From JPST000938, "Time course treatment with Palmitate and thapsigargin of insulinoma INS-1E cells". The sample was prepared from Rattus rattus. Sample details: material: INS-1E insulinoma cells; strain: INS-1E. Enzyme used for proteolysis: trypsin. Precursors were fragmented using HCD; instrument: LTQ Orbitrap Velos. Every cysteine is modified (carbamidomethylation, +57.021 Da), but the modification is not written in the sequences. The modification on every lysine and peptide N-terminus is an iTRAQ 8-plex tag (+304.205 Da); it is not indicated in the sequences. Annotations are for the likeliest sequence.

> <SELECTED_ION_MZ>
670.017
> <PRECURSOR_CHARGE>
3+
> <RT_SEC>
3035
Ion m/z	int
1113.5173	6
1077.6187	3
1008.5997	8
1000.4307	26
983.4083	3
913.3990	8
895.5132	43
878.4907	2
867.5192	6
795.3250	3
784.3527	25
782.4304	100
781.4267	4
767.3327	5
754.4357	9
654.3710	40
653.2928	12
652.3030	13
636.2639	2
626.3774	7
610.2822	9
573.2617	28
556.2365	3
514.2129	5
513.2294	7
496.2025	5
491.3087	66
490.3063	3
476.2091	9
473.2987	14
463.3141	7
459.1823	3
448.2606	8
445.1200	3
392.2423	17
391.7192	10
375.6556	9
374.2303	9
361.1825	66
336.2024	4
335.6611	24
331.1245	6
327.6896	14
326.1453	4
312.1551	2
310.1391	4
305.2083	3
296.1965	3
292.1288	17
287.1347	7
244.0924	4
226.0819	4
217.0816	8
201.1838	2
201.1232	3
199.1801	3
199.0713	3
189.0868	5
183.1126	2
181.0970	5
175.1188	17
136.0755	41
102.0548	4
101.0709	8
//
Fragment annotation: imm Q at 101.0709; imm E at 102.0548; imm Y at 136.0755; y1 at 175.1188; y3++ at 181.0970; internal-LS-H2O at 183.1126; internal-SE-CO at 189.0868; internal-SE-H2O at 199.0713; internal-LS at 201.1232; internal-SE at 217.0816; internal-EN-H2O at 226.0819; internal-EN at 244.0924; y5++ at 287.1347; internal-YQ at 292.1288; tag ion at 305.2083; internal-PPD at 310.1391; internal-SEN at 331.1245; y6++ at 335.6611; y3 at 361.1825; b1 at 392.2423; y4-NH3 at 459.1823; a2 at 463.3141; b2-H2O at 473.2987; y4 at 476.2091; b2 at 491.3087; internal-PPDGE at 496.2025; y5-NH3 at 556.2365; y5 at 573.2617; a3 at 626.3774; y6-H2O at 652.3030; y6-NH3 at 653.2928; b3 at 654.3710; a4 at 754.4357; y7-NH3 at 767.3327; b4 at 782.4304; y7 at 784.3527; a5 at 867.5192; b5-NH3 at 878.4907; b5 at 895.5132; y8 at 913.3990; y9-NH3 at 983.4083; y9 at 1000.4307; b6 at 1008.5997; b7-H2O at 1077.6187; y10 at 1113.5173
Top candidate: SVYQLLSENPPDGER
Estimated confidence: near certain
Mods: only the fixed ones
Elemental formula: C80[13C]7H138N23[15N]O30
Matched intensity: 87%
From protein: THO complex subunit 1 (Thoc1, A0ABK0LAE4)
Order taken from the database: G13-E14